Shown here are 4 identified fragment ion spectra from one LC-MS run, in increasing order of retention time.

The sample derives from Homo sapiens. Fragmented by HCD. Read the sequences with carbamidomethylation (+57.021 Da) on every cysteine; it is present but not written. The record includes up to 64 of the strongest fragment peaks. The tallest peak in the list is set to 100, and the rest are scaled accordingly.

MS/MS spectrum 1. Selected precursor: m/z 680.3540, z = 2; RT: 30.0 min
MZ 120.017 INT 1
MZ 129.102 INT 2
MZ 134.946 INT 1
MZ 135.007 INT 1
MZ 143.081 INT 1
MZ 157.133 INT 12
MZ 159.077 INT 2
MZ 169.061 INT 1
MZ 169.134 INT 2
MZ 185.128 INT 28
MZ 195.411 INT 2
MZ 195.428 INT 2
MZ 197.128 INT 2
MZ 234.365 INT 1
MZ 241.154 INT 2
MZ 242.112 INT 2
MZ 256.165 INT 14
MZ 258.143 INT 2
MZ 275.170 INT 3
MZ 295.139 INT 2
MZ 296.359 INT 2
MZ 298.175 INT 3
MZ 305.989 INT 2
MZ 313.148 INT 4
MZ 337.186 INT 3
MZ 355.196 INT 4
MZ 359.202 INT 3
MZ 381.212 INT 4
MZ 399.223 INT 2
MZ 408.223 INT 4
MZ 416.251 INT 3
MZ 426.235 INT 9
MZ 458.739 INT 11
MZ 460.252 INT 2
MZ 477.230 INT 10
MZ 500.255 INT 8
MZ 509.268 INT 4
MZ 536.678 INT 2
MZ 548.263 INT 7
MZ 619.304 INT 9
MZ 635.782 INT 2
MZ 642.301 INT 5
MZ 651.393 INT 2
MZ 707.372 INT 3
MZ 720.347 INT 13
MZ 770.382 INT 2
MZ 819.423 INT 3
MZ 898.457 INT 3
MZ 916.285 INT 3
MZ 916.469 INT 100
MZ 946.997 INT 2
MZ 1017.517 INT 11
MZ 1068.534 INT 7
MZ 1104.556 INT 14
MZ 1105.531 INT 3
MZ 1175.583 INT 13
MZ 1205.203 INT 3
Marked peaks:
y2 +QK 275.17
y4 +SD 477.23
y5 +A 548.26
y6 +A 619.30
y7 +T 720.35
y8 +V 819.42
y9 +P 916.47
y9 2+ 458.74
y10 +T 1017.52
y10 2+ 509.27
y11 +S 1104.56
y12 +A 1175.58
b2 +LA 185.13
b3 +A 256.17
y1-H2O 129.10
y2-NH3 258.14
y9-H2O 898.46
y10-H2O 2+ 500.26
b5-H2O 426.24
a2 157.13
int(AA) 143.08
int(AS) 159.08
int(PV-CO) 169.13
int(PV) 197.13
int(TPV) 298.18
int(TPVT) 399.22
Candidate: LAASTPVTAASDQK
Probability: 0.99
Organism: Homo sapiens

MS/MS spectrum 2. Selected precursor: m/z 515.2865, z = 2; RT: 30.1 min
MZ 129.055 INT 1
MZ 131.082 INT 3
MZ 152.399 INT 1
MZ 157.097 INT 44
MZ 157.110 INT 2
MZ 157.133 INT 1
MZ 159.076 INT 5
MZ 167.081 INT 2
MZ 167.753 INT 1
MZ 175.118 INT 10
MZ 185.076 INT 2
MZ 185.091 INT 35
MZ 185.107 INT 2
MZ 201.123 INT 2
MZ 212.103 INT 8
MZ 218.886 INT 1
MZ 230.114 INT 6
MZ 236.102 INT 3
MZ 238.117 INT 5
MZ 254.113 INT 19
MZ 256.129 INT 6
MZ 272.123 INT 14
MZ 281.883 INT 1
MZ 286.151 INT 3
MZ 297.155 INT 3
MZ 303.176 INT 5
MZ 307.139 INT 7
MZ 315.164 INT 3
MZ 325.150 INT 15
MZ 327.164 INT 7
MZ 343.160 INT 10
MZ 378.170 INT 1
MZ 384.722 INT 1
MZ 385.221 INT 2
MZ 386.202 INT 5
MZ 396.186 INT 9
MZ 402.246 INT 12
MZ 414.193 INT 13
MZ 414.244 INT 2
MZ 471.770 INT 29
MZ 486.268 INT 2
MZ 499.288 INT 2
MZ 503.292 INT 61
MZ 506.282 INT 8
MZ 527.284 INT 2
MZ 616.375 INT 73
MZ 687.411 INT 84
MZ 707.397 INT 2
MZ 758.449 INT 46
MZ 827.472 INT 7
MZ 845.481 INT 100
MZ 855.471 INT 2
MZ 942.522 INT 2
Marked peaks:
y1 +R 175.12
y2 +Q 303.18
y3 +V 402.25
y4 +T 503.29
y5 +I 616.38
y6 +A 687.41
y7 +A 758.45
y8 +S 845.48
y9 2+ +P 471.77
b2 +SP 185.09
b3 +S 272.12
b4 +A 343.16
b5 +A 414.19
b6 +I 527.28
y1-H2O 157.11
y2-NH3 286.15
y3-NH3 385.22
y4-NH3 486.27
y8-H2O 827.47
b2-H2O 167.08
b3-H2O 254.11
b4-H2O 325.15
b5-H2O 396.19
a2 157.10
a4 315.16
a5 386.20
a6 499.29
precursor-H2O 2+ 506.28
int(SA-CO) 131.08
int(SA) 159.08
int(TV) 201.12
int(SAA-H2O) 212.10
int(SAA) 230.11
int(PSA-H2O) 238.12
int(PSA) 256.13
int(PSAA) 327.16
Candidate: SPSAAITVQR
Probability: 0.99
Organism: Homo sapiens

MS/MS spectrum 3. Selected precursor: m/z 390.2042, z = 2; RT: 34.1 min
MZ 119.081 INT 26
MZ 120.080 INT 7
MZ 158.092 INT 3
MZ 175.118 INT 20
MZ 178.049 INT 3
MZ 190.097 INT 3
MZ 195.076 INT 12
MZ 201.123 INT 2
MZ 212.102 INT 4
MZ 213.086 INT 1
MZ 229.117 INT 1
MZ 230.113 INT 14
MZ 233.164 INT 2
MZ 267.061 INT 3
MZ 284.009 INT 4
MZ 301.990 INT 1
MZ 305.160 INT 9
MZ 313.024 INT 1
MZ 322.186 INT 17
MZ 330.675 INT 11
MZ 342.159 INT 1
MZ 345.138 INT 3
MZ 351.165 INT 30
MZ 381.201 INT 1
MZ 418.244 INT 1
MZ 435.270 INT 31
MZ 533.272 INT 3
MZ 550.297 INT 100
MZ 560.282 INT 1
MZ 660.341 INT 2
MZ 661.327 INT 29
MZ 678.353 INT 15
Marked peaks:
y1 +R 175.12
y2 +F 322.19
y3 +L 435.27
y4 +D 550.30
y5 +Q 678.35
b2 +TQ 230.11
b3 +D 345.14
y1-NH3 158.09
y2-NH3 305.16
y3-NH3 418.24
y4-NH3 533.27
y5-H2O 660.34
y5-NH3 661.33
y5-H2O 2+ 330.68
b2-H2O 212.10
b2-NH3 213.09
precursor-H2O 2+ 381.20
int(DL-CO) 201.12
int(DL) 229.12
imm F 120.08
Candidate: TQDLFR
Probability: 0.99

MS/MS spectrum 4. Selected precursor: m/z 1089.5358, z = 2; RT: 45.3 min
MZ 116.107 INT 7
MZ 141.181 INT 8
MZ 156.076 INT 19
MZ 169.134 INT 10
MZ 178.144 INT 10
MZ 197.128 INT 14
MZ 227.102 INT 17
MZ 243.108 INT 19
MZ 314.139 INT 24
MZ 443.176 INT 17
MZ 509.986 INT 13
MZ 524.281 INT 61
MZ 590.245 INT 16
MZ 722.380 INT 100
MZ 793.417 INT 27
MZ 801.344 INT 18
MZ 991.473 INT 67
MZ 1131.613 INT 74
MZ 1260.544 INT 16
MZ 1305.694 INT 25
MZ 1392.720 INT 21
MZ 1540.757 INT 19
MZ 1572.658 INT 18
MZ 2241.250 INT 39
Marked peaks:
y1 +H 156.08
y2 +S 243.11
y5 +PLA 524.28
y7 +PT 722.38
y8 +A 793.42
y11 +PLQ 1131.61
y19 2+ 991.47
b2 +PV 197.13
a2 169.13
int(PE) 227.10
int(PESE) 443.18
int(PESEF) 590.25
Candidate: PVPESEFSSSPLQAPTPLASH
Probability: 0.90
Organism: Homo sapiens